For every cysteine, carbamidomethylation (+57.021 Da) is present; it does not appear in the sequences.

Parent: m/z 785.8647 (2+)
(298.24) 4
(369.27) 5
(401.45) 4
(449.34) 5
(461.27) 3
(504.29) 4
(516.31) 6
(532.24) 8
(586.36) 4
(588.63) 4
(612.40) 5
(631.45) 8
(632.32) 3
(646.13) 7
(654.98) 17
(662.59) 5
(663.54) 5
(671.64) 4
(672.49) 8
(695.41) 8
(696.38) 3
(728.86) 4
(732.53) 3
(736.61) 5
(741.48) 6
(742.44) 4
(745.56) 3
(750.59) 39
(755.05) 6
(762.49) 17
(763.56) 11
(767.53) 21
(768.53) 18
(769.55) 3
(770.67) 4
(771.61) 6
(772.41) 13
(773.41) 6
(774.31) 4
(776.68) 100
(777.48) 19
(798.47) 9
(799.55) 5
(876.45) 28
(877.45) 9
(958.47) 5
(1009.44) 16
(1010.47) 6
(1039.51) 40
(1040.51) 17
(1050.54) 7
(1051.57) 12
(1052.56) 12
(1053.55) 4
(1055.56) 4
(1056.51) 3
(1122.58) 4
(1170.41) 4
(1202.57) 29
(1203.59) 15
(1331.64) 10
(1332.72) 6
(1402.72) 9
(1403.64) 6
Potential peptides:
#1 APAEYYNMDDILR | 99%
Mods: none
Theoretical neutral mass: 1569.7133 Da
Backbone bonds with an ion: 10 of 12
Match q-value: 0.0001
Precursor neutral mass: 1569.715 Da
Marked peaks:
- 776.68: precursor-H2O(2+)
- 1039.51: y8
- 750.59: y12(2+)
- 1202.57: y9
- 876.45: y7
- 1040.51: y8 isotope
- 762.49: y6
- 1203.59: y9 isotope
- 1331.64: y10
- 877.45: y7 isotope
- 1402.72: y11
- 631.45: y5
- 532.24: b5
- 695.41: b6
- 516.31: y4
- 1403.64: y11 isotope
- 1332.72: y10 isotope
- 369.27: b4
- 504.29: a5
- 401.45: y3
- 1055.56: b9
- 1170.41: b10
- 632.32: y5 isotope
- 696.38: b6 isotope
- 1056.51: b9 isotope

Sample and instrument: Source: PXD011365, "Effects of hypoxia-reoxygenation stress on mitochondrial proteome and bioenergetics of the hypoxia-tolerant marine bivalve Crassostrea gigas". Sample from Magallana gigas. Recorded for this sample: material: gill mitochondria; extract: phosphoprotein-enriched mitochondrial proteins. Enzymatic digestion was performed using trypsin. Fragments were measured at unit resolution, so match them within 0.5 m/z.